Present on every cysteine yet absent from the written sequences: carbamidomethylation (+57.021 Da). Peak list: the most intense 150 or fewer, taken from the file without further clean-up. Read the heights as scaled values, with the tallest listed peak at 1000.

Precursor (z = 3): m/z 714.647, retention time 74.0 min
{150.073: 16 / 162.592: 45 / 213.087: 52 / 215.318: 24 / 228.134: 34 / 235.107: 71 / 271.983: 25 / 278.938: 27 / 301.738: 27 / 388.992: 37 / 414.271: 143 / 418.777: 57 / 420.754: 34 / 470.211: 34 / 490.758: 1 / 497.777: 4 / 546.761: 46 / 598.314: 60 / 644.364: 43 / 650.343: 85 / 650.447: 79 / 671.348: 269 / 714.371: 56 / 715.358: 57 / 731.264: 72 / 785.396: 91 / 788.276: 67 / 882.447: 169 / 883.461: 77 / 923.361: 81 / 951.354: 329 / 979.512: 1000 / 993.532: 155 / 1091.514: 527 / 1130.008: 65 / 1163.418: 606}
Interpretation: DFSEDHGYPDPPNPCPLGK
Assignment confidence: 90%
Not ruled out: none in contention
PTMs: only the fixed ones
Chemical formula: C94H132N24O32S
Matched intensity: 63%
Bond coverage: 8 of 18
Observed mass: 2140.919 Da
Peaks accounted for: 213.087 is internal PD | 235.107 is a2 | 414.271 is y4 | 671.348 is y6 | 731.264 is b6 | 785.396 is y7 | 788.276 is b7 | 882.447 is y8 | 951.354 is b8 | 979.512 is y9 | 1163.418 is b10

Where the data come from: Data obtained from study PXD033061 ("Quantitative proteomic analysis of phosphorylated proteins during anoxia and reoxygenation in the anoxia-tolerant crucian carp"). The biological material was derived from Carassius carassius. Experimental condition: material: brain; extract: phosphopeptides (TiO2 enrichment). Peptides were generated by digestion with trypsin. The instrument used was Q Exactive.